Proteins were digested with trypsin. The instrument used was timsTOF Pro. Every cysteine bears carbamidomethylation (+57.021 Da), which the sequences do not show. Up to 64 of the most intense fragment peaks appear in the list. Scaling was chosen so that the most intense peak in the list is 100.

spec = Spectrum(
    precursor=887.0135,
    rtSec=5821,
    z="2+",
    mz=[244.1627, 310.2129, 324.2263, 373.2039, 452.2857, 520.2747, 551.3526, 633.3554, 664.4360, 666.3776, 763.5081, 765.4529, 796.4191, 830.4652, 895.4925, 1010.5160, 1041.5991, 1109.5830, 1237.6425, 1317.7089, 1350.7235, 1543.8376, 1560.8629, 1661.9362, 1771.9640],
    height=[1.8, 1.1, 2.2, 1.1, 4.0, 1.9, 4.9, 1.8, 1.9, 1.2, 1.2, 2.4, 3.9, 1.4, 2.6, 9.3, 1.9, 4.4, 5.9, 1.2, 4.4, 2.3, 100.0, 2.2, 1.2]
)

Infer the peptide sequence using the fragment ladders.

The neutral mass of the precursor (m/z 887.0135, 2+) is 1772.012 Da.

Starting from water plus a proton (19.018), the y series reads from the C-terminus:
y2 244.1627: +225.1449 = tentatively K + P, order unknown
y3 373.2039: +129.0412 = E
y4 520.2747: +147.0708 = F
y5 633.3554: +113.0807 = L/I
y6 796.4191: +163.0637 = Y
y7 895.4925: +99.0734 = V
y8 1010.5160: +115.0235 = D
y9 1109.5830: +99.0670 = V
y10 1237.6425: +128.0595 = Q
y11 1350.7235: +113.0810 = L/I
y13 1560.8629: +210.1394 = tentatively L/I + P, order unknown
Interval from the last y ion to the full peptide (MH+): 212.16 = tentatively L/I + V, order unknown

From the N-terminus, the b series, with one proton (1.007) as its origin:
b(n) 310.2129: +309.2056 = an unread stretch
b(n) 664.4360: +354.2231 = an unread stretch
b(n) 763.5081: +99.0721 = V

Across the two ladders, b 310.2129 to the complement of y 1560.8629: 97.05 = P
Across the two ladders, b 310.2129 to the complement of y 1350.7235: 113.09 = L/I

That gives [gap 212.16]PLLQVDVYLFE[gap 225.1449]; these steps do not settle the rest. Each L may be isoleucine.

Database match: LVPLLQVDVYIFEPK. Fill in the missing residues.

212.16 = LV (calculated 212.152)
225.1449 = PK (calculated 225.148)
The peptide's calculated mass is 1772.012 Da.

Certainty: 0.99
Annotation:
1560.86 y(13)
1010.52 y(8)
1237.64 y(10)
551.35 PLLQV internal
1350.72 y(11)
1109.58 y(9)
452.29 PLLQ internal
796.42 y(6)
895.49 y(7)
1543.84 y(13)-NH3
324.23 PLL internal
664.44 b(6)
520.27 y(4)
244.16 y(2)
633.36 y(5)
830.47 y(14)^2+
763.51 b(7)
666.38 PLLQVD internal
373.20 y(3)
310.21 b(3)